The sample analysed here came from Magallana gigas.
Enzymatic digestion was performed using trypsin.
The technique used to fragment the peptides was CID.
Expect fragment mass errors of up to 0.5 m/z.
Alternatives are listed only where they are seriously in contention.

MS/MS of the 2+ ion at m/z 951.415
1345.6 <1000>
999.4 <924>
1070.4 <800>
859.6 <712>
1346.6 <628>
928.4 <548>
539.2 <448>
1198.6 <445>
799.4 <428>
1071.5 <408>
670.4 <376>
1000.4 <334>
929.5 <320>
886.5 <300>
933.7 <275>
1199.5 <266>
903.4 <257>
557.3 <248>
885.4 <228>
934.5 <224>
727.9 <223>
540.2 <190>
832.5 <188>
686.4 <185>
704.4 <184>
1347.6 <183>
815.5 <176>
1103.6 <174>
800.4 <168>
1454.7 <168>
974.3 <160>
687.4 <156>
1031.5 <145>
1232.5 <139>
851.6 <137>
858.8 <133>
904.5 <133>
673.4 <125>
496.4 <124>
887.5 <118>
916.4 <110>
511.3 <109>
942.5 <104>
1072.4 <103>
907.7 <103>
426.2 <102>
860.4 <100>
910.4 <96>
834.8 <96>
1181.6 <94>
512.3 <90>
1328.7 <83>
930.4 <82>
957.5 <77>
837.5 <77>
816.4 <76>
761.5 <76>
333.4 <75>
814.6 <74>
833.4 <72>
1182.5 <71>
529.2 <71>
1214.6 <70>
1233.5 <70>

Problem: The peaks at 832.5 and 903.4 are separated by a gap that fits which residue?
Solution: Subtraction gives 70.9, which matches the residue mass of alanine (A) (71.0).

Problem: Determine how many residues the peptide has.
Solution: The peptide is 16 residues long.

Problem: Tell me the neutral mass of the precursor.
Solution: Neutral mass = 2 × (m/z − 1.00728) = 1900.815 Da.

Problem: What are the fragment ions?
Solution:
m/z 333.4: y3
m/z 426.2: b4-18
m/z 496.4: y4
m/z 529.2: a5
m/z 539.2: b5-18
m/z 557.3: b5
m/z 670.4: y5
m/z 673.4: y11^2+
m/z 686.4: b6-18
m/z 704.4: b6
m/z 799.4: y6
m/z 800.4: y6 13C
m/z 814.6: b7-18
m/z 815.5: b7-17
m/z 816.4: b7-17 13C
m/z 832.5: b7
m/z 833.4: b7 13C
m/z 851.6: y14^2+
m/z 885.4: b8-18
m/z 886.5: b8-17
m/z 887.5: b8-17 13C
m/z 903.4: b8
m/z 904.5: b8 13C
m/z 910.4: y7-18
m/z 928.4: y7
m/z 929.5: y7 13C
m/z 942.5: prec-18^2+
m/z 957.5: b9-17
m/z 999.4: y8
m/z 1000.4: y8 13C
m/z 1070.4: y9
m/z 1071.5: y9 13C
m/z 1103.6: b10
m/z 1181.6: y10-17
m/z 1182.5: y10-17 13C
m/z 1198.6: y10
m/z 1199.5: y10 13C
m/z 1214.6: b11-18
m/z 1232.5: b11
m/z 1233.5: b11 13C
m/z 1345.6: y11
m/z 1346.6: y11 13C

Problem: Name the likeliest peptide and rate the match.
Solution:
* EAENIFQAAEEC[+71.0371]YGEK | 90%